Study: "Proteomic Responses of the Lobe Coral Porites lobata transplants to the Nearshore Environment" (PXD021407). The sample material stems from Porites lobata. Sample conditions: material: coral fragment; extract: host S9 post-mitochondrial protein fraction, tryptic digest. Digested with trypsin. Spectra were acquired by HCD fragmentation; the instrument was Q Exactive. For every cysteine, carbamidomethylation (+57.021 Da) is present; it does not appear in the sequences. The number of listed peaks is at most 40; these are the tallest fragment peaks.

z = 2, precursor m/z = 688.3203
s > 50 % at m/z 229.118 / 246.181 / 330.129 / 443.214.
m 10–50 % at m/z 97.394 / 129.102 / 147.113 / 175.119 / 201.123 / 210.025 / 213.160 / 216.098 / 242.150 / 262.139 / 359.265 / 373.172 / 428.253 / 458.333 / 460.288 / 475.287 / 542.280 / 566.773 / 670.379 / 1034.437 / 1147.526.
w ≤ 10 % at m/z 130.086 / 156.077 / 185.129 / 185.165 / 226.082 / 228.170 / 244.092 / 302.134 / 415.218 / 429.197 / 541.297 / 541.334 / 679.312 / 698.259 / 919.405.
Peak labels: y1 +K (147.113); y8 (919.405); y9 +D (1034.437); y10 +I (1147.526); b2 +VE (229.118); y1-H2O (129.102); y1-NH3 (130.086); a2 (201.123); p-H2O²⁺ (679.312)
First choice: VEIDENDNTQAK (confidence 0.90)
Mods: none
Mass error: -0.2 ppm
Bonds covered: 4 of 11
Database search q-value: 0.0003
Neutral mass: 1374.626 Da